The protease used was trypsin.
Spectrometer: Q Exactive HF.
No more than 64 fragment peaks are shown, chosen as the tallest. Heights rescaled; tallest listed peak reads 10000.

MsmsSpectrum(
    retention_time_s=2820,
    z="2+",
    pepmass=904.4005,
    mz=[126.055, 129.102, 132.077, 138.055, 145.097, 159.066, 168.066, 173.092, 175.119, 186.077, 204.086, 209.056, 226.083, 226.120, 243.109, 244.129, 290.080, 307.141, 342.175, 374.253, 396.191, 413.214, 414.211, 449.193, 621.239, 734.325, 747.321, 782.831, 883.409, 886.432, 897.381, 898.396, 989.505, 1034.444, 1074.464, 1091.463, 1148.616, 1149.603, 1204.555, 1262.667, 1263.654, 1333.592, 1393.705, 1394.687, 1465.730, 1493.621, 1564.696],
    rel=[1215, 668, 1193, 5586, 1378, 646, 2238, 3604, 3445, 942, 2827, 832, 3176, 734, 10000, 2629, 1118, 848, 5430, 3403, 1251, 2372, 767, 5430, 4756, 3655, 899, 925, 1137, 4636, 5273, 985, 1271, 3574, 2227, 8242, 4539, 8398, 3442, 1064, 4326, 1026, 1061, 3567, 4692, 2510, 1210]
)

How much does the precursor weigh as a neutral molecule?
The neutral mass is 1806.786 Da, from (m/z − 1.00728) × 2.

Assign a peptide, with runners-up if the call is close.
TAAAC[Carbamidomethyl]ELGHYIGDNC[Carbamidomethyl]R - 0.99

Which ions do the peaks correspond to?
175.119 [y1] | 449.193 [y3] | 621.239 [y5] | 734.325 [y6] | 897.381 [y7] | 1034.444 [y8] | 1091.463 [y9] | 1204.555 [y10] | 1333.592 [y11] | 1493.621 [y12] | 747.321 [y12++] | 782.831 [y13++] | 173.092 [b2] | 244.129 [b3] | 1074.464 [b10] | 226.120 [b3-H2O] | 145.097 [a2] | 414.211 [internal HYI]

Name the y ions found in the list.
y1, y3, y5, y6, y7, y8, y9, y10, y11, y12 and y13.

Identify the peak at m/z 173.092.
m/z 173.092: b2, the first 2 residues (TA), charge 1+.

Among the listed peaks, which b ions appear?
b2, b3 and b10.